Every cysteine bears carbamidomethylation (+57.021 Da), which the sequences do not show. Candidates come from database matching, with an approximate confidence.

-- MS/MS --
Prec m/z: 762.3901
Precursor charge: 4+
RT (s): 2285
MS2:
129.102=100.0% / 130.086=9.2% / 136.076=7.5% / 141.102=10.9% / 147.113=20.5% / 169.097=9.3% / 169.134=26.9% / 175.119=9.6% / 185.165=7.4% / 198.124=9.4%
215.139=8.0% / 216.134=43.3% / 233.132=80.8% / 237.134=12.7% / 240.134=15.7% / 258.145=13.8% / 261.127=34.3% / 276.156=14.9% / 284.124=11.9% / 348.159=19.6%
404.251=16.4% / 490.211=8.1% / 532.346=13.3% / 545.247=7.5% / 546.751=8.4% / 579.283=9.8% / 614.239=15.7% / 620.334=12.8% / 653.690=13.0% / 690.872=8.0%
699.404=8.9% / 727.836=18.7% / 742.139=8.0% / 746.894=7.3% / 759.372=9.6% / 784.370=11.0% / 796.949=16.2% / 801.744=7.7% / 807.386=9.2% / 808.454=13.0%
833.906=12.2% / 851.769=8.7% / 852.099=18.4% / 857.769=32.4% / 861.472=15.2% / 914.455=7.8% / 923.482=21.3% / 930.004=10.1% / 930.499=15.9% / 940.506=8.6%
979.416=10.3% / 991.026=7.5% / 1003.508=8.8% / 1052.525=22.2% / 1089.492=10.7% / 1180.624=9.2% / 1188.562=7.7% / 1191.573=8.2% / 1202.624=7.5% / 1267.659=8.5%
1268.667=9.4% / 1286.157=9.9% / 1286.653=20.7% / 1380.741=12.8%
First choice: M[+15.9949]ISKPADSQDVHELVLSKEDFEKKEK (99%)
Elemental formula: C132H216N34O46S; Calculated monoisotopic mass: 3045.5329 Da; Bonds covered: 20 of 25; Observed mass: 3045.531 Da
Annotation:
| m/z | ion |
|---|---|
| 147.113 | y1 |
| 276.156 | y2 |
| 404.251 | y3 |
| 532.346 | y4 |
| 808.454 | y6 |
| 923.482 | y7 |
| 1052.525 | y8 |
| 1180.624 | y9 |
| 1267.659 | y10 |
| 1380.741 | y11 |
| 690.872 | y11 2+ |
| 796.949 | y13 2+ |
| 861.472 | y14 2+ |
| 930.004 | y15 2+ |
| 620.334 | y15 3+ |
| 801.744 | y20 3+ |
| 1286.157 | y22 2+ |
| 857.769 | y22 3+ |
| 261.127 | b2 |
| 348.159 | b3 |
| 759.372 | b7 |
| 1089.492 | b10 |
| 545.247 | b10 2+ |
| 1188.562 | b11 |
| 727.836 | b13 2+ |
| 784.370 | b14 2+ |
| 833.906 | b15 2+ |
| 129.102 | y1-H2O |
| 130.086 | y1-NH3 |
| 258.145 | y2-H2O |
| 233.132 | a2 |
| 141.102 | int. PA-CO |
| 169.097 | int. PA |
| 198.124 | int. SK-H2O |
| 216.134 | int. SK |
| 237.134 | int. VH |
| 284.124 | int. PAD |
| 614.239 | int. PADSQD |
| 930.499 | y15 2+ M+1 |
| 1268.667 | y10 M+1 |
| 1286.653 | y22 2+ M+1 |

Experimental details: In terms of species, the sample is from Homo sapiens. Conditions of this sample: clinical group: histologically normal; time: fetal; material: ovary; extract: basic reversed-phase peptide fractionation; method: basic reversed-phase fractionation, LTQ Orbitrap Elite; fraction: 07. The protein sample was treated with trypsin for digestion. The experiment used HCD for fragmentation.